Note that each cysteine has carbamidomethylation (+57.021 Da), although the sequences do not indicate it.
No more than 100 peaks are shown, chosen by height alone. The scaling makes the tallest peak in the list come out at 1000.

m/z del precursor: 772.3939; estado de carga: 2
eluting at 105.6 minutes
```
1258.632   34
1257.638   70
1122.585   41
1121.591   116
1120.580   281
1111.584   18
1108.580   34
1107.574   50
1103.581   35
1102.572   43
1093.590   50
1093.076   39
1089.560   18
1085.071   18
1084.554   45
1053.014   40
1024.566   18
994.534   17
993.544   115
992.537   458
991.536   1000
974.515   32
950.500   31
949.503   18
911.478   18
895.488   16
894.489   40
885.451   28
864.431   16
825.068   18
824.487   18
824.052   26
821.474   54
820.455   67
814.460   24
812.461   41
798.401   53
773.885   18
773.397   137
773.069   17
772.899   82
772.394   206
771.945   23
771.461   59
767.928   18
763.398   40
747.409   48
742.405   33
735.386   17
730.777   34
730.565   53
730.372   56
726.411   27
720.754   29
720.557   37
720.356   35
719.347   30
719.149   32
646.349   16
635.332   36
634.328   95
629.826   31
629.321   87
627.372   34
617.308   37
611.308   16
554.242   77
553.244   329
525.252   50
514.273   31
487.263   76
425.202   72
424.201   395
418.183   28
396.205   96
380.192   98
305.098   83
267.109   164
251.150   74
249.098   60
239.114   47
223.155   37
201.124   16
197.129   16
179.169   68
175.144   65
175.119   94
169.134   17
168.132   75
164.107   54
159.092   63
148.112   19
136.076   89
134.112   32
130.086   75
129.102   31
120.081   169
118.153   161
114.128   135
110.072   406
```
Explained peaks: 991.536: y9, 992.537: y9 isotope, 110.072: immonium H, 424.201: b3, 553.244: b4, 1120.580: y10, 772.394: prec++, 120.081: immonium F, 267.109: internal HE, 773.397: prec++ 2nd isotope, 1121.591: y10 isotope, 993.544: y9 2nd isotope, 380.192: internal LHE, 396.205: a3, 634.328: y6, 175.119: y1, 629.321: y11++, 772.899: prec++ isotope, 554.242: b4 isotope, 487.263: y5, 251.150: internal LH, 425.202: b3 isotope, 1257.638: y11, 249.098: internal HE-H2O, 525.252: a4, 747.409: y7, 239.114: internal HE-CO, 1102.572: y10-H2O, 1122.585: y10 2nd isotope, 894.489: y8, 223.155: internal LH-CO, 617.308: y6-NH3, 635.332: y6 isotope, 1103.581: y10-H2O isotope, 1258.632: y11 isotope, 974.515: y9-NH3, 629.826: y11++ isotope, 895.488: y8 isotope
Potential peptides:
- (ac)-MLHEPFLFGPASR | high, 99%
Modified residues: acetylation on the N-terminus | Calculated monoisotopic mass: 1542.7653 Da | Mass error: +5.1 ppm | Cleavages seen: 8 of 12 | Protein: Heart- and neural crest derivatives-expressed protein 1 (HAND1, O96004) | Residues: 22-34 | Measured neutral mass: 1542.773 Da | Order taken from the database: M1-L2, G9-S12

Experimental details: Species: Homo sapiens. These are HCD spectra.